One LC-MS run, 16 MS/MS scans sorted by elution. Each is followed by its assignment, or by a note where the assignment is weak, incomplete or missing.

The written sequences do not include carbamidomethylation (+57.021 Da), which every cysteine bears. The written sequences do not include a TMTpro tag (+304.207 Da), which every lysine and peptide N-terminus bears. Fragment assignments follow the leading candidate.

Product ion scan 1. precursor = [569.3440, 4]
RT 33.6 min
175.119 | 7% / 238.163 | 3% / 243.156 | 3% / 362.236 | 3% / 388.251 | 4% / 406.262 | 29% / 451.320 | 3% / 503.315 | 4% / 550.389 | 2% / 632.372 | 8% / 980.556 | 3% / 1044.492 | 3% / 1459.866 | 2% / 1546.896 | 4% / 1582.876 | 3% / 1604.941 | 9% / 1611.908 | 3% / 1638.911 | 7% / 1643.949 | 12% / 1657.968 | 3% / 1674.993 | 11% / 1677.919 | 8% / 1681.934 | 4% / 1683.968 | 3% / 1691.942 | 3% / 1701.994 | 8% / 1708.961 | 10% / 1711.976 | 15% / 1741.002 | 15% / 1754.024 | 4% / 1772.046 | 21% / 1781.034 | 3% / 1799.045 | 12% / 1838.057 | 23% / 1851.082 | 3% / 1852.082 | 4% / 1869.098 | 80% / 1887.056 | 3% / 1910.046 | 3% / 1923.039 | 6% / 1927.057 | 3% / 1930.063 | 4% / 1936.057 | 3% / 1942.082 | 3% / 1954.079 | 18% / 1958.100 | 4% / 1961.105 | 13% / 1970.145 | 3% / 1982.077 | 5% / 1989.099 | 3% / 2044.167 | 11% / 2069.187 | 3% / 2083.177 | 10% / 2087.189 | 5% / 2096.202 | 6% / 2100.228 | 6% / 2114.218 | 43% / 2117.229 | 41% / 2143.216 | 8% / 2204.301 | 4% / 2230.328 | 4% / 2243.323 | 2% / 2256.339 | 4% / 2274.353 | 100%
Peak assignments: y1 = 175.12 | b1 = 406.26 | b2 = 503.32 | y6 = 632.37 | y13-NH3 = 1657.97 | y13 = 1674.99 | y14-H2O = 1754.02 | y14 = 1772.05 | y15-H2O = 1851.08 | y15-NH3 = 1852.08 | y15 = 1869.10 | b15 = 2100.23 | parent = 2274.35
Proposed peptide: TPPPSQGKGR(me2)GLSLSR
How sure: 0.35
Lower-ranked matches: nothing close

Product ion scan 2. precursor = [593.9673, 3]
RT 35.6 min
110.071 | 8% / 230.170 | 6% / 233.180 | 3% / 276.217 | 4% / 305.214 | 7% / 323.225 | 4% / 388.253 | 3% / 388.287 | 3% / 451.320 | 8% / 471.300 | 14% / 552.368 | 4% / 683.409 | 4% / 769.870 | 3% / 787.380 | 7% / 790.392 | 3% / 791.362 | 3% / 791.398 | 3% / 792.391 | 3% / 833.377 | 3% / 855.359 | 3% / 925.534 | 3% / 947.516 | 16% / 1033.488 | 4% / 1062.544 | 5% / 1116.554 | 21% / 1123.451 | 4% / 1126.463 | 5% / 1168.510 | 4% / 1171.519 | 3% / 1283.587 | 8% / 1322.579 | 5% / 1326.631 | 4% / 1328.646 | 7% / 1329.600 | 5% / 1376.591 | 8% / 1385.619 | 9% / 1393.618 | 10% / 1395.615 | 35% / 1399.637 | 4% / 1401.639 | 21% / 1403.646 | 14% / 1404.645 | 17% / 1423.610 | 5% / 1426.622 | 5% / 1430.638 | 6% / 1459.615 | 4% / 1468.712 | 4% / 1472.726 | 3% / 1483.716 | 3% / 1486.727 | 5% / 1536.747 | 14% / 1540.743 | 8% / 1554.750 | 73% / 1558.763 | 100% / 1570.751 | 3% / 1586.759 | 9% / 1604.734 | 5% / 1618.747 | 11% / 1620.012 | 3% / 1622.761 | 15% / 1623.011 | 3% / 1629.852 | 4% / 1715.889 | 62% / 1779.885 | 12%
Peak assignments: immonium H = 110.07 | intact tag = 305.21 | y1 = 451.32 | y2 = 552.37 | y3 = 683.41 | b4 = 833.38 | y5 = 947.52 | b6-CH4SO = 1033.49 | y6 = 1062.54 | y8 = 1328.65 | parent = 1779.89
Proposed peptide: M(ox)HEDIEMTK with a sodium ion in place of a proton (+21.982 Da) (unlocalised)
How sure: 0.40
Lower-ranked matches: nothing close

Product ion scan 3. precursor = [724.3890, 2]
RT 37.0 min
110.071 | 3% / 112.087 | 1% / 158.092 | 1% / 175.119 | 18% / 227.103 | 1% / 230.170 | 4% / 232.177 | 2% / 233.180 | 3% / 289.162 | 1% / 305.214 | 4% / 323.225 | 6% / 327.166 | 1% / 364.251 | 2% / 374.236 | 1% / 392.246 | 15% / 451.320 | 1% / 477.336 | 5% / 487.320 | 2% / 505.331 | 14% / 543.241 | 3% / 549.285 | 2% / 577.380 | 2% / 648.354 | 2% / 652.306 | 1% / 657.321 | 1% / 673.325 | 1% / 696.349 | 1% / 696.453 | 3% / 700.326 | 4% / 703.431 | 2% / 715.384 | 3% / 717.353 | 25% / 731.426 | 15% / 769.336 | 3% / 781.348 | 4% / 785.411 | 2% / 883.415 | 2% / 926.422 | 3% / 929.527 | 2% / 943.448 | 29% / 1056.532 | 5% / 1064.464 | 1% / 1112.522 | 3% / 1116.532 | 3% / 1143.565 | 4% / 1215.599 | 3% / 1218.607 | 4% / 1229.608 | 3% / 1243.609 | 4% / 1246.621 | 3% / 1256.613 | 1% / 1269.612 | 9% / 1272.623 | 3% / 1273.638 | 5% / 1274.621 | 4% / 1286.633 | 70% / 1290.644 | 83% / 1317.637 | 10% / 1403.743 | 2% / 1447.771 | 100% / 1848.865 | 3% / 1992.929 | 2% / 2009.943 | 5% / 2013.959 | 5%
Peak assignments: immonium R-NH3 = 112.09 | y1-NH3 = 158.09 | y1 = 175.12 | intact tag = 305.21 | internal-PTQ = 327.17 | a1 = 364.25 | b1 = 392.25 | a2 = 477.34 | b2-H2O = 487.32 | b2 = 505.33 | internal-PTQTD = 543.24 | y6-NH3 = 700.33 | a4 = 703.43 | parent-H2O++ = 715.38 | y6 = 717.35 | b4 = 731.43 | y8-NH3 = 926.42 | b6 = 929.53 | y8 = 943.45 | y9 = 1056.53 | parent = 1447.77
Proposed peptide: SIPEPTQTDR
How sure: 0.99
Lower-ranked matches: nothing close

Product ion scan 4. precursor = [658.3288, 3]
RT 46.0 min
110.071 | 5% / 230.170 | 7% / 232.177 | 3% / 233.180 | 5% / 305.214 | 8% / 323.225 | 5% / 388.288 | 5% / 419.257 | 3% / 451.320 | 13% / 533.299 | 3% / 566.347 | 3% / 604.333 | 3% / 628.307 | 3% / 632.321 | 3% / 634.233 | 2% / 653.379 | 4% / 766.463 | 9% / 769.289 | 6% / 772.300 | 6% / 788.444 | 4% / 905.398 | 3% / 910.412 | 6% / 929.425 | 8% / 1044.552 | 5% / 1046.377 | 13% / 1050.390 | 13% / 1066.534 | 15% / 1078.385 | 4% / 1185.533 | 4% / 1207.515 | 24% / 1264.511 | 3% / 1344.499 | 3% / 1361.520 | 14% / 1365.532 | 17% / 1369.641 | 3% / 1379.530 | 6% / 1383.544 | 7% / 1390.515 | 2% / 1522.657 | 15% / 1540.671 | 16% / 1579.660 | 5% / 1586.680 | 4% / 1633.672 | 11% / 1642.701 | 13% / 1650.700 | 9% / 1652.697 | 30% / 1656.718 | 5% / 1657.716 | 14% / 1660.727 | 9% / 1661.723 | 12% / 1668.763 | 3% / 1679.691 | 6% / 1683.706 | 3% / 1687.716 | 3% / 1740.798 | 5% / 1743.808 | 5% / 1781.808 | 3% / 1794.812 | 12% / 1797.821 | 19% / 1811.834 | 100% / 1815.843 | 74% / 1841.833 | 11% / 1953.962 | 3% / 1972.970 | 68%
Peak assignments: intact tag = 305.21 | b1 = 419.26 | y1 = 451.32 | b2 = 533.30 | y2 = 566.35 | b3 = 604.33 | y3 = 653.38 | y4 = 766.46 | b6 = 929.43 | y6 = 1044.55 | b8 = 1207.52 | y9 = 1369.64 | b11 = 1522.66 | parent = 1972.97
Proposed peptide: NNASTDYDLSDK, carrying a sodium ion in place of a proton (+21.982 Da) at an undetermined site
How sure: 0.40
Lower-ranked matches: nothing close

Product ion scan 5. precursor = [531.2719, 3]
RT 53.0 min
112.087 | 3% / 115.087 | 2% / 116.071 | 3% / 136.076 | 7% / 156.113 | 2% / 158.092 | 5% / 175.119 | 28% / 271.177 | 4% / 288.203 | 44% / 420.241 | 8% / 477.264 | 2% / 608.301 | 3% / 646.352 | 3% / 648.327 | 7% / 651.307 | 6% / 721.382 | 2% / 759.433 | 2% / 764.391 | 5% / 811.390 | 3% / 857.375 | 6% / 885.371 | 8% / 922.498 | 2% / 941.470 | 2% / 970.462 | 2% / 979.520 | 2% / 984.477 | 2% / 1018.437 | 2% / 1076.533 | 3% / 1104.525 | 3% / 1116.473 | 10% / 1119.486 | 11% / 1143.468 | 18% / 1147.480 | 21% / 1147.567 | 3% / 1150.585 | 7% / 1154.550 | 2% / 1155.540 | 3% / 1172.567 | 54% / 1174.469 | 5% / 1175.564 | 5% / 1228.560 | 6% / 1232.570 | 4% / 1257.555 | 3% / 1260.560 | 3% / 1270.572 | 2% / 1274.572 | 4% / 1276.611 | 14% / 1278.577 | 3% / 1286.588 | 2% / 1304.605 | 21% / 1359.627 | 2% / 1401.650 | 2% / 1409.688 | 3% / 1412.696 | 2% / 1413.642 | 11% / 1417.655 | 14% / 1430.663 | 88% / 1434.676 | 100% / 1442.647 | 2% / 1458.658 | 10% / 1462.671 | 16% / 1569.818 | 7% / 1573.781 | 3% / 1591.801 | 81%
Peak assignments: -
Proposed peptide: no confident match

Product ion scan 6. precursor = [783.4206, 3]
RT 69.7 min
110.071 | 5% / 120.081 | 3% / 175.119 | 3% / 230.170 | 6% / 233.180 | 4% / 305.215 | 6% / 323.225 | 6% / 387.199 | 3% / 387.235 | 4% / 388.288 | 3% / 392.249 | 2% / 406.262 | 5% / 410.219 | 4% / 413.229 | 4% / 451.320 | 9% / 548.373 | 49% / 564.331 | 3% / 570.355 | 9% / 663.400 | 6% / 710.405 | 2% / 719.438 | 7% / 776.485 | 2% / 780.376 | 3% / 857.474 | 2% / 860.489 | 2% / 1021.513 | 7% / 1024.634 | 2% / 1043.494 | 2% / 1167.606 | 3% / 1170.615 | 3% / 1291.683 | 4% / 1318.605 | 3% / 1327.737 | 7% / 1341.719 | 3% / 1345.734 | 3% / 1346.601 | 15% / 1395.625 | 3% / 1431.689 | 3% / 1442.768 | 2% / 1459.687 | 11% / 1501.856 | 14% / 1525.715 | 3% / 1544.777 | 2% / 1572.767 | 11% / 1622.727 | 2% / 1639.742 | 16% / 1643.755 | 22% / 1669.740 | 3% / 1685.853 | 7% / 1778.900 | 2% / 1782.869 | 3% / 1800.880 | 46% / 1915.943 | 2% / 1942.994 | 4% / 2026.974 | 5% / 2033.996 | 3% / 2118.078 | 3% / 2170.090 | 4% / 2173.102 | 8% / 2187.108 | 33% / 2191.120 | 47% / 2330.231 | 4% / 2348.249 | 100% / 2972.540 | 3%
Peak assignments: intact tag = 305.22 | b1 = 406.26 | y1 = 451.32 | y2 = 548.37 | b3 = 564.33 | b4 = 663.40 | y4 = 776.49 | b7 = 1043.49 | a10 = 1318.61 | b10 = 1346.60 | a11 = 1431.69 | y10 = 1442.77 | b11 = 1459.69 | a12 = 1544.78 | b12 = 1572.77 | b13 = 1685.85 | b14-H2O = 1782.87 | b14 = 1800.88 | y15 = 1942.99 | parent = 2348.25
Proposed peptide: TGTVNEDSSEIILDPK + a sodium ion in place of a proton (+21.982 Da) (site open)
How sure: 0.90
Lower-ranked matches: nothing close

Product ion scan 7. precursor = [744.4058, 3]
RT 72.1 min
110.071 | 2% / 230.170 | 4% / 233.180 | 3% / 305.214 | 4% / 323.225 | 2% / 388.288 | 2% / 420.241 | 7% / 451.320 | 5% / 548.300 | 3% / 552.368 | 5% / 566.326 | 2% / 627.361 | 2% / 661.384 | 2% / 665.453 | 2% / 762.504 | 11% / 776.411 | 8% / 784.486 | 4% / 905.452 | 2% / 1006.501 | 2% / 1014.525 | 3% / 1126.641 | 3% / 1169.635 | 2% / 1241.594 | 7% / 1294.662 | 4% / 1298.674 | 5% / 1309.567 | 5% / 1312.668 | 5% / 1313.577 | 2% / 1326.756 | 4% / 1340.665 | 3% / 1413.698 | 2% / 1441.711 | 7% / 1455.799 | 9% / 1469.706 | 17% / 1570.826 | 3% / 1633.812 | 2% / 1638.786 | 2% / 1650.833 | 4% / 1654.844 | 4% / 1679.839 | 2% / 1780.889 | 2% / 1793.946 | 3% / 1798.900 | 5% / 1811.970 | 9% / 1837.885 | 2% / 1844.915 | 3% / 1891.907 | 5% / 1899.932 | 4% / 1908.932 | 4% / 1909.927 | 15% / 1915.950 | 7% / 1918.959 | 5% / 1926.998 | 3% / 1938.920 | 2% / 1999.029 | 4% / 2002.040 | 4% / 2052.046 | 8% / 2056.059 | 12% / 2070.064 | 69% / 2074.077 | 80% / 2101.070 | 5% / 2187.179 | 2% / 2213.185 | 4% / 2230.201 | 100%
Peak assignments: -
Proposed peptide: none found

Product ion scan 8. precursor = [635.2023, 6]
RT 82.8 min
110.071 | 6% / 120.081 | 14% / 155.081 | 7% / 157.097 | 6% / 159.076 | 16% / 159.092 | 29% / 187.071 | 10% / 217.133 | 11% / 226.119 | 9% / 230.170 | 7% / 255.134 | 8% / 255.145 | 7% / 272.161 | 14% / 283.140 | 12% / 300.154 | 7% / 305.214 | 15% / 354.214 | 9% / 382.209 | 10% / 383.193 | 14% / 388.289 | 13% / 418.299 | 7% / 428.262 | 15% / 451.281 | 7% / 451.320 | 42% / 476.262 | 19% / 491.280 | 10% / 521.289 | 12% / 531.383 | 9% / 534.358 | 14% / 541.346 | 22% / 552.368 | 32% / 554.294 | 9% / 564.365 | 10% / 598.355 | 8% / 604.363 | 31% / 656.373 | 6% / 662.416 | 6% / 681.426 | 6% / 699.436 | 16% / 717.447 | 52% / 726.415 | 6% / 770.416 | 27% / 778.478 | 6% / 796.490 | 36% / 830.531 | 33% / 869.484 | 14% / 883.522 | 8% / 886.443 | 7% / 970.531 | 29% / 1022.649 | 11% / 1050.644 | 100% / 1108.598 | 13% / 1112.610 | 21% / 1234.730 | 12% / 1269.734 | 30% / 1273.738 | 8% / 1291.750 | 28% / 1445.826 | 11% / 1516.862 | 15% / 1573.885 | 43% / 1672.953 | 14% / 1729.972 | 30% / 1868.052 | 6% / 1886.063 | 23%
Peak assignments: immonium F = 120.08 | internal-GP = 155.08 | internal-GV = 157.10 | internal-PGA = 226.12 | internal-VTA = 272.16 | internal-GPGA = 283.14 | intact tag = 305.21 | internal-PGAGV = 382.21 | y1 = 451.32 | b2 = 521.29 | y2-H2O = 534.36 | y2 = 552.37 | y3-H2O = 681.43 | y3 = 699.44 | y4-H2O = 778.48 | y4 = 796.49 | y5 = 883.52 | a4 = 1022.65 | b4 = 1050.64 | b6 = 1234.73 | b7-H2O = 1273.74 | b7 = 1291.75 | b9 = 1445.83 | b10 = 1516.86 | b11 = 1573.89 | b12 = 1672.95 | b13 = 1729.97 | b15-H2O = 1868.05 | b15 = 1886.06
Proposed peptide: SEPKPSGPGAGVGVGLVAPGAGVTAVTSPFTK at M+1
How sure: 0.90
Lower-ranked matches: nothing close

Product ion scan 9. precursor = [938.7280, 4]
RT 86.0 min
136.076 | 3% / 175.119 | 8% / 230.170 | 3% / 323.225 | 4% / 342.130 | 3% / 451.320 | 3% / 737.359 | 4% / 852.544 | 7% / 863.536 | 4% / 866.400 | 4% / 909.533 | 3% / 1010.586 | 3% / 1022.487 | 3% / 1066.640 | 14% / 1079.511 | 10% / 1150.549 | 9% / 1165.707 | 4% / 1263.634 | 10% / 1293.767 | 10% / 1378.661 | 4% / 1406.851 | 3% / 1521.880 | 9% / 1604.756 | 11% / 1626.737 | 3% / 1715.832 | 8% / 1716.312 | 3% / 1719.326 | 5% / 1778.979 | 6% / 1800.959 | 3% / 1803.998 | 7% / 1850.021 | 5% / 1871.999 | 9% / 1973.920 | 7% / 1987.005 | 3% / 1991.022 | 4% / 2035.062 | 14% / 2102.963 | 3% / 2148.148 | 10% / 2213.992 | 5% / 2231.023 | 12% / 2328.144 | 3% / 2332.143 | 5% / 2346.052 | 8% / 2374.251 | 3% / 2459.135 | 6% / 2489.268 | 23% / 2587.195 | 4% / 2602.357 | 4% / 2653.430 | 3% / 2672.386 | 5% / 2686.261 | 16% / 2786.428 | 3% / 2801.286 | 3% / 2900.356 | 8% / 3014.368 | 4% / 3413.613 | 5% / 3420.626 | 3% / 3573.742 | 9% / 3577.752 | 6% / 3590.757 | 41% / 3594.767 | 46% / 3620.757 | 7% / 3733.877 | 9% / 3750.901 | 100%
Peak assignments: -
Proposed peptide: unknown

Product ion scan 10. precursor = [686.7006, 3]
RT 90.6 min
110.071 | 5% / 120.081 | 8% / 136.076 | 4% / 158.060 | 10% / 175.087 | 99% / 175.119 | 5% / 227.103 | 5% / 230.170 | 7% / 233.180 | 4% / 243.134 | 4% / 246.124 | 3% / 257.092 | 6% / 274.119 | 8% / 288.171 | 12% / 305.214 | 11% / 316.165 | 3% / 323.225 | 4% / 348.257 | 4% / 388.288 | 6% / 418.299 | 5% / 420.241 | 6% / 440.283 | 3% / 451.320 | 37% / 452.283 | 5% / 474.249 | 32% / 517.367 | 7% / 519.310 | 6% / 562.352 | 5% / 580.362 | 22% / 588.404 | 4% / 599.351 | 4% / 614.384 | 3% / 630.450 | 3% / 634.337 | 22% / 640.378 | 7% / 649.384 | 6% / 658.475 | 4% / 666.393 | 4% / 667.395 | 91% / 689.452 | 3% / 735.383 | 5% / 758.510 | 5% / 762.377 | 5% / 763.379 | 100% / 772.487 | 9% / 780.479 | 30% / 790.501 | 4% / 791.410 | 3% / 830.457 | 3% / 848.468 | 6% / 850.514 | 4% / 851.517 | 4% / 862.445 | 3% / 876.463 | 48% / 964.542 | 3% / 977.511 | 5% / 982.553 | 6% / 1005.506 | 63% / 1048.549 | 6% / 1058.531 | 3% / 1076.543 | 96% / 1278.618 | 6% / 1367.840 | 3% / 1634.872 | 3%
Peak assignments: internal-EI = 243.13 | internal-AW(ox)-CO = 246.12 | internal-AW(ox) = 274.12 | internal-W(ox)I-CO = 288.17 | intact tag = 305.21 | internal-W(ox)I = 316.17 | b1 = 420.24 | y1 = 451.32 | b2 = 519.31 | y2-H2O = 562.35 | y2 = 580.36 | b3 = 634.34 | y3-H2O = 649.38 | y3 = 667.40 | a4 = 735.38 | b4 = 763.38 | y4 = 780.48 | a5 = 848.47 | b5 = 876.46 | y5-H2O = 964.54 | a6 = 977.51 | y5 = 982.55 | b6 = 1005.51 | a7 = 1048.55 | b7-H2O = 1058.53 | b7 = 1076.54 | b8 = 1278.62
Proposed peptide: DVDEIEAW(ox)ISEK
How sure: 0.90
Lower-ranked matches: nothing close

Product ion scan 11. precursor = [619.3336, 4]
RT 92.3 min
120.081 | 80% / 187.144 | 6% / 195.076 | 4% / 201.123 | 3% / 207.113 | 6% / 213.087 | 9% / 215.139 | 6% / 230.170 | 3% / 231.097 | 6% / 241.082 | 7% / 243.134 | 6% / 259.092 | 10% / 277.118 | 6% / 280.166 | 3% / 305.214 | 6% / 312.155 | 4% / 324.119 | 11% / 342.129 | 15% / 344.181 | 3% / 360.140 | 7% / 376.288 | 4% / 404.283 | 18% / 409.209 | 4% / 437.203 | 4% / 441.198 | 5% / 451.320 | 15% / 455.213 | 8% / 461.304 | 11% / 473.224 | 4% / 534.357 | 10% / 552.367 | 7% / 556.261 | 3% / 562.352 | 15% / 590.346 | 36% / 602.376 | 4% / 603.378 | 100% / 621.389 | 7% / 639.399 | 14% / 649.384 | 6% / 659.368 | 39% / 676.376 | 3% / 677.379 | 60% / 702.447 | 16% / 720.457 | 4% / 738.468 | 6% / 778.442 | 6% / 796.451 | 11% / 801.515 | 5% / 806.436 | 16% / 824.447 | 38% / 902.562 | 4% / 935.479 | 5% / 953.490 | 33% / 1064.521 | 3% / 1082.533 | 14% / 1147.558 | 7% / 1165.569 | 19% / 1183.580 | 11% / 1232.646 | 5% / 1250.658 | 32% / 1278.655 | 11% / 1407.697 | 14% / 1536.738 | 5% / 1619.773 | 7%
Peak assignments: -
Proposed peptide: unidentified

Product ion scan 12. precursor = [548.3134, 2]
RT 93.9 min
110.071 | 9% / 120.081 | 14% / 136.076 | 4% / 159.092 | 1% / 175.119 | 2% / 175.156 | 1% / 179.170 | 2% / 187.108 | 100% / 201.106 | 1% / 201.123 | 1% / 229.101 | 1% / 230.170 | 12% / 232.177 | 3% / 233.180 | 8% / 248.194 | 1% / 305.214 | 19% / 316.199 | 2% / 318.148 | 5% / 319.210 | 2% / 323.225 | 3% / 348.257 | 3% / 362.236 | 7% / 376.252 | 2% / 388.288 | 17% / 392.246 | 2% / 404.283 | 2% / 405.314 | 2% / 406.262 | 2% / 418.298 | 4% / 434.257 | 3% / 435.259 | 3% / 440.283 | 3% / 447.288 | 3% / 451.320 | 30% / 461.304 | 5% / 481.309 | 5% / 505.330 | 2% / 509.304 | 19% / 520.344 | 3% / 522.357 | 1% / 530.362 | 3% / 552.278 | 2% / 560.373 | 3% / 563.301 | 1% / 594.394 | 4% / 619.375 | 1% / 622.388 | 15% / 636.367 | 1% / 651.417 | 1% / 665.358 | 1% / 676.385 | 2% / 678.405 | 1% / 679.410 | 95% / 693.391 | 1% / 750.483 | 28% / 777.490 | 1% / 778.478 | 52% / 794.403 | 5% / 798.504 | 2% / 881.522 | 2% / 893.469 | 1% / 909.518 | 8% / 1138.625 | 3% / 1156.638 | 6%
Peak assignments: immonium F = 120.08 | y2 = 187.11 | internal-MP-CO = 201.11 | internal-MP = 229.10 | intact tag = 305.21 | y3 = 318.15 | b1 = 362.24 | a2 = 481.31 | b2 = 509.30 | a3 = 594.39 | b3 = 622.39 | a4 = 651.42 | b4 = 679.41 | a5 = 750.48 | b5 = 778.48 | a6 = 881.52 | b6 = 909.52
Proposed peptide: GFLGVMPA
How sure: 0.98
Lower-ranked matches: nothing close

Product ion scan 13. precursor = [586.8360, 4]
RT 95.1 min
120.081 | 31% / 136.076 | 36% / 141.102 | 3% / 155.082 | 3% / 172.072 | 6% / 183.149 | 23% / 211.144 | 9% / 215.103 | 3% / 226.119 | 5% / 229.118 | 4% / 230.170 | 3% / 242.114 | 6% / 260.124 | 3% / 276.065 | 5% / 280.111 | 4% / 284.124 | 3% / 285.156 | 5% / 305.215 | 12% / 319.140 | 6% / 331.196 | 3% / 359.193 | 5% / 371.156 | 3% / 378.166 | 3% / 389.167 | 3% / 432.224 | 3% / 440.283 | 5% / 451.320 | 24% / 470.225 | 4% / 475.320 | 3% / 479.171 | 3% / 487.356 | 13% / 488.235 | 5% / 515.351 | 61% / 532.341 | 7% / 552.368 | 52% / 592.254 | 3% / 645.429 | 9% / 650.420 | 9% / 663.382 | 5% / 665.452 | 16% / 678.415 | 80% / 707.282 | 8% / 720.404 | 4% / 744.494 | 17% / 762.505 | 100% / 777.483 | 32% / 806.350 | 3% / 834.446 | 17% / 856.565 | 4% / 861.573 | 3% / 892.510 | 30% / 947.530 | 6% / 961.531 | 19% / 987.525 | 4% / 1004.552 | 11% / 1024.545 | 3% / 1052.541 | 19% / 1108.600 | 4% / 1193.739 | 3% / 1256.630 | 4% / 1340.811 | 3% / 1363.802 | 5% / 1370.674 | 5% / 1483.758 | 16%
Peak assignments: immonium F = 120.08 | immonium Y = 136.08 | internal-GN = 172.07 | internal-PL-CO = 183.15 | internal-PL = 211.14 | internal-VD = 215.10 | internal-DC = 276.07 | internal-GNL = 285.16 | intact tag = 305.22 | internal-FGN = 319.14 | internal-YVD = 378.17 | internal-FGNL = 432.22 | y1 = 451.32 | internal-CFGN = 479.17 | a2 = 487.36 | b2 = 515.35 | y2 = 552.37 | a3 = 650.42 | y3 = 665.45 | b3 = 678.42 | y4-H2O = 744.49 | y4 = 762.51 | b4 = 777.48 | y5 = 861.57 | b5 = 892.51 | a6 = 1024.55 | b6 = 1052.54 | b8 = 1256.63 | b9 = 1370.67 | b10 = 1483.76
Proposed peptide: PIYVDCFGNLVPLTK
How sure: 0.99
Lower-ranked matches: nothing close

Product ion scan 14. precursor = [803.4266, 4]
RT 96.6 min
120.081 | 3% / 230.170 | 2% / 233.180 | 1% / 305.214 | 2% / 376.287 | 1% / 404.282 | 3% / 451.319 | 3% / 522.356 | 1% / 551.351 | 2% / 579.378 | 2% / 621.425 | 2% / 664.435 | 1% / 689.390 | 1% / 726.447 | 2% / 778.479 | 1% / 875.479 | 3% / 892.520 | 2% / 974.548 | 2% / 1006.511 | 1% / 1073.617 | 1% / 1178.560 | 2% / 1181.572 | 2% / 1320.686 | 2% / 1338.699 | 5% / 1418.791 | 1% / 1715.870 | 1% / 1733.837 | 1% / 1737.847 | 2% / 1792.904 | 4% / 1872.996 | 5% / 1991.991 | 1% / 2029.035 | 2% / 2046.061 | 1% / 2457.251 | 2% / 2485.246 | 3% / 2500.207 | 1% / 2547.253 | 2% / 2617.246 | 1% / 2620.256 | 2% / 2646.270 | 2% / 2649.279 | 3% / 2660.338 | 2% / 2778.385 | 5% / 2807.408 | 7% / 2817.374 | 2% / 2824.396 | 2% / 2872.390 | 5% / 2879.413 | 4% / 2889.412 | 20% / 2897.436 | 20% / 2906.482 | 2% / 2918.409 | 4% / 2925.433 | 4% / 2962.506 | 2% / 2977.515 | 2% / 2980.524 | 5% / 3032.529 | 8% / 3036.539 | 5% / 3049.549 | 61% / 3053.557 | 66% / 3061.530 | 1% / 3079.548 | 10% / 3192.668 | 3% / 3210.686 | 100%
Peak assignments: -
Proposed peptide: no peptide assigned

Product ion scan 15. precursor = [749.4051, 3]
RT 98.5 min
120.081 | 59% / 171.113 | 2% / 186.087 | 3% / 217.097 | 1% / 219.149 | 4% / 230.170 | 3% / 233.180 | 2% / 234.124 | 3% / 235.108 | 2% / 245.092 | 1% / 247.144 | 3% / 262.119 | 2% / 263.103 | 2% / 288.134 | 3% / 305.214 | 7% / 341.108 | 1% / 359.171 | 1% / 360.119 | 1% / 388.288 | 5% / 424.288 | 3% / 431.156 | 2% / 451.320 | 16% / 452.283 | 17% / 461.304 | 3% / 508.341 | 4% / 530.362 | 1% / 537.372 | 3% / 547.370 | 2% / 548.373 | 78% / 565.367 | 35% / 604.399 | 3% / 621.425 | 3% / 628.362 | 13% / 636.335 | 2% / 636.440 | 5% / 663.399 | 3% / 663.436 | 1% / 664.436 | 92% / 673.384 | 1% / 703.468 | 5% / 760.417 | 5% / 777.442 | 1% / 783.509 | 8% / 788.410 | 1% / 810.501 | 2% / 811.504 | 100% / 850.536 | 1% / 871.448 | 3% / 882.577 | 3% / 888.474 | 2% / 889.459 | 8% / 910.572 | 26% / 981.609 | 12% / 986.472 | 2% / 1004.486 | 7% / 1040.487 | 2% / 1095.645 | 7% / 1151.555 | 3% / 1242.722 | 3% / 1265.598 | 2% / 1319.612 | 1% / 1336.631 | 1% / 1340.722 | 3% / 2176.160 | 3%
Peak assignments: immonium F = 120.08 | internal-VA = 171.11 | internal-AN = 186.09 | internal-VF-CO = 219.15 | internal-NF-CO = 234.12 | internal-FD-CO = 235.11 | internal-VF = 247.14 | internal-NF = 262.12 | internal-FD = 263.10 | intact tag = 305.21 | a1 = 424.29 | y1 = 451.32 | b1 = 452.28 | y2-H2O = 530.36 | a2 = 537.37 | y2 = 548.37 | b2 = 565.37 | a3 = 636.44 | y3 = 663.40 | b3 = 664.44 | y4 = 760.42 | a4 = 783.51 | b4 = 811.50 | y5-H2O = 871.45 | a5 = 882.58 | y5 = 889.46 | b5 = 910.57 | b6 = 981.61 | y6-H2O = 986.47 | y6 = 1004.49 | b7 = 1095.65 | y7 = 1151.56 | b8 = 1242.72 | y8 = 1265.60 | y9-NH3 = 1319.61 | y9 = 1336.63 | b9-NH3 = 1340.72
Proposed peptide: FLVFVANFDEN(-nh3)DPK
How sure: 0.60
Lower-ranked matches: nothing close

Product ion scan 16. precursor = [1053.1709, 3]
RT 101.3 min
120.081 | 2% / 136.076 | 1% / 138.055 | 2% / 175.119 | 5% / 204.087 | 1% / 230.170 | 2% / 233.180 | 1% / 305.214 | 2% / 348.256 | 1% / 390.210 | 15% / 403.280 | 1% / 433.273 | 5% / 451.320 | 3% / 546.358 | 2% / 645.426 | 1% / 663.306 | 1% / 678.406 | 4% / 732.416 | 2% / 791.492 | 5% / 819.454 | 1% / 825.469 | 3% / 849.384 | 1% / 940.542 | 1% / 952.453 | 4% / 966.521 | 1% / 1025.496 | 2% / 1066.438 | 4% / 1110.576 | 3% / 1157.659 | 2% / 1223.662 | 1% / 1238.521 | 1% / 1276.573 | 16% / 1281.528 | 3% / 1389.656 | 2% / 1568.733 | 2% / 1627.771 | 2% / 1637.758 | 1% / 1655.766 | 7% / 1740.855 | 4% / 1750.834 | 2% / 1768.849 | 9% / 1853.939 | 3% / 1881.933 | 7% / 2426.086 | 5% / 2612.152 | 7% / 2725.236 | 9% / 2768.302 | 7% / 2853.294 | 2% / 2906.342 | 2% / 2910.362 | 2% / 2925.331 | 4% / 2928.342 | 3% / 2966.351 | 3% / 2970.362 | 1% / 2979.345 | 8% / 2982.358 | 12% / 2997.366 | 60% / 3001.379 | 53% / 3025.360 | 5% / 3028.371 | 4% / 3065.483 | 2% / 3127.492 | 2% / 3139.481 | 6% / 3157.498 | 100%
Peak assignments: -
Proposed peptide: not identified

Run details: The sample originates from Rattus norvegicus. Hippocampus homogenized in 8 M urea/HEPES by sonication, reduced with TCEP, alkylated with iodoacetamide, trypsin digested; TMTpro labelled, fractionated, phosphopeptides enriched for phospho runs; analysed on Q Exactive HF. Peptides were generated by digestion with trypsin. These spectra were measured on Q Exactive HF.